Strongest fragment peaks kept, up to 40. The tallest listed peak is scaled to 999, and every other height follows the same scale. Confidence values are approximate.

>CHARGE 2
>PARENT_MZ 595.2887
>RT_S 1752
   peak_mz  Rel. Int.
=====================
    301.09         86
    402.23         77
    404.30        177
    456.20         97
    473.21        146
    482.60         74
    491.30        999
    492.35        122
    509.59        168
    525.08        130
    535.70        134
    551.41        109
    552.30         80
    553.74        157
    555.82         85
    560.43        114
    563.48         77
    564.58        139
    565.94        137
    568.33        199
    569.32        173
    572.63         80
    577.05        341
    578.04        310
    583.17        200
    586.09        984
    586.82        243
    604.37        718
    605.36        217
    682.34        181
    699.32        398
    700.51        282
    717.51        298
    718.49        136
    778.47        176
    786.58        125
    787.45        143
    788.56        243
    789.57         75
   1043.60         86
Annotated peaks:
404.30 y3 +QEK
491.30 y4 +S
604.37 y5 +I
717.51 y6 +I
788.56 y7 +A
509.59 y9++ +ND
402.23 b4
473.21 b5 +A
699.32 b7 +II
1043.60 b10 +SQE
456.20 b5-NH3
568.33 b6-H2O
682.34 b7-NH3
586.09 p-H2O++
492.35 y4 iso1
605.36 y5 iso1
718.49 y6 iso1
789.57 y7 iso1
First choice: GDNDAIISQEK (confidence 99%)
Elemental formula: C48H80N14O21
Precursor mass error: +0.5 ppm
Cleavages seen: 7 of 10
Order taken from the database: G1-D2, N3-D4, Q9-E10

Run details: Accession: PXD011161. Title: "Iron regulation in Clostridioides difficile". The biological material was derived from Clostridioides difficile 050-P50-2011. Sample details: material: cells (cytoplasmic proteome); genotype: wild type; treatment: high iron; dose: 15 µM iron; time: exponential growth phase; medium: Clostridium difficile minimal medium (CDMM). Enzyme used for proteolysis: trypsin. Fragmentation: CID; instrument: LTQ Orbitrap Elite. Fragment m/z values are accurate only to about 0.5.